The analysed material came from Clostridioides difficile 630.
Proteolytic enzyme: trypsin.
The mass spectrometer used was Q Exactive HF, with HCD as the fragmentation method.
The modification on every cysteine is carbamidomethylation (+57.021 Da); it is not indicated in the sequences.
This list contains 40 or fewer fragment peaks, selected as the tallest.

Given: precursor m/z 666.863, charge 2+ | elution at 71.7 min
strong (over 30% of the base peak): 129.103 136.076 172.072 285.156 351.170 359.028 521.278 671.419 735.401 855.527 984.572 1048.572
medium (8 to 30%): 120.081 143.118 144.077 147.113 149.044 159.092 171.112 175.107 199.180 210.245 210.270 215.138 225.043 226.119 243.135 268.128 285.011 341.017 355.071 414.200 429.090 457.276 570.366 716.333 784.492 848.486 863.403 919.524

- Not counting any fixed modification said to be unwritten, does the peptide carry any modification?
  Yes, the following: oxidation on M12.

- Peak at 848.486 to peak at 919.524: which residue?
  A gap of 71.038 fits alanine (A), residue mass 71.037.

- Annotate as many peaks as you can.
    147.113 y1+
  351.170 y3+
  521.278 y5+
  735.401 y7+
  848.486 y8+
  919.524 y9+
  1048.572 y10+
  172.072 b2+
  285.156 b3+
  414.200 b4+
  129.103 y1-H2O+
  457.276 y5-CH4SO+
  784.492 y8-CH4SO+
  855.527 y9-CH4SO+
  984.572 y10-CH4SO+
  268.128 b3-NH3+
  144.077 a2+
  143.118 int. GI-CO
  171.112 int. GI
  215.138 int. IT
  243.135 int. IE

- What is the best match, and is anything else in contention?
  NGIEAITLGIGM[Oxidation]K
Conf.: 0.99

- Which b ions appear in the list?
  b2, b3 and b4.